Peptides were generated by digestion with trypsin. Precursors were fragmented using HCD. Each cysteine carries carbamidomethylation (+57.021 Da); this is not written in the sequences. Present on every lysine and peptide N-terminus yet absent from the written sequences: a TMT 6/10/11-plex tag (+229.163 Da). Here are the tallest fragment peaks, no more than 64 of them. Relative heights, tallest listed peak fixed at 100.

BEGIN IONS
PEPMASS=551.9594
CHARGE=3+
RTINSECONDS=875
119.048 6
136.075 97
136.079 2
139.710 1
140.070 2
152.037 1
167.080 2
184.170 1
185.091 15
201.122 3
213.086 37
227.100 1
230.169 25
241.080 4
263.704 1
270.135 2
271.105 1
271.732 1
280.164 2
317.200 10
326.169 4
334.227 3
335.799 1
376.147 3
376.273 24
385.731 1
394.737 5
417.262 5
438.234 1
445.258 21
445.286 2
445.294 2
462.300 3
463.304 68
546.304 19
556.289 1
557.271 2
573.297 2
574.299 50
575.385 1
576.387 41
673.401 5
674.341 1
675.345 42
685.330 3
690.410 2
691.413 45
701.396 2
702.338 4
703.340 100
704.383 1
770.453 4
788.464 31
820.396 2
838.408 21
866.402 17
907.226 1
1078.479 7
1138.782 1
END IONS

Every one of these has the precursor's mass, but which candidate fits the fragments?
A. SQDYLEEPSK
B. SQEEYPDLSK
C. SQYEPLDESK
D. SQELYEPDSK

Answer: B
Series b and y, matched ions: 4 for A, 12 for B, 4 for C and 5 for D.

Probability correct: 99%
Interpreted peaks: 136.075 is imm Y | 185.091 is PD-CO internal | 201.122 is LS internal | 213.086 is PD internal | 230.169 is whole tag | 317.200 is b1 | 326.169 is PDL internal | 376.147 is YPD internal | 376.273 is y1 | 385.731 is y5-H2O^2 | 394.737 is y5^2 | 417.262 is a2 | 445.258 is b2 | 445.294 is y2-H2O | 463.304 is y2 | 546.304 is a3 | 556.289 is b3-H2O | 557.271 is b3-NH3 | 574.299 is b3 | 576.387 is y3 | 673.401 is y4-H2O | 675.345 is a4 | 685.330 is b4-H2O | 691.413 is y4 | 703.340 is b4 | 770.453 is y5-H2O | 788.464 is y5 | 838.408 is a5 | 866.402 is b5 | 1078.479 is b7